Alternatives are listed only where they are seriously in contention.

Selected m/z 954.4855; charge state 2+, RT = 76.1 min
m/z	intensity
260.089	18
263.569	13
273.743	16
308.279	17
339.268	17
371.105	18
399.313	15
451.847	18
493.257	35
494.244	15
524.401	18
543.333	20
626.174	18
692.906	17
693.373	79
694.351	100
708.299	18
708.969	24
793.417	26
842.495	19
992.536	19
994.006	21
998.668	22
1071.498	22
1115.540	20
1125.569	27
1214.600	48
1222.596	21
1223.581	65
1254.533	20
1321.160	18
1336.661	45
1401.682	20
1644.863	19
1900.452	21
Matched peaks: 494.24 (y4), 694.35 (y6 +SI), 793.42 (y7 +V), 1223.58 (y11), 1336.66 (y12 +L), 1115.54 (b10), 1214.60 (b11 +V)
Assignment: ETDLLLDDSLVSIFGN(+0.98)R, doubtful, 35%
Neutral mass: 1906.956 Da

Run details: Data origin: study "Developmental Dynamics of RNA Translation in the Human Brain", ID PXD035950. Source organism: Homo sapiens. Sample conditions: material: cerebral cortex; time: adult. Protease: trypsin. Fragment spectra were generated by CID and measured on LTQ Orbitrap Velos.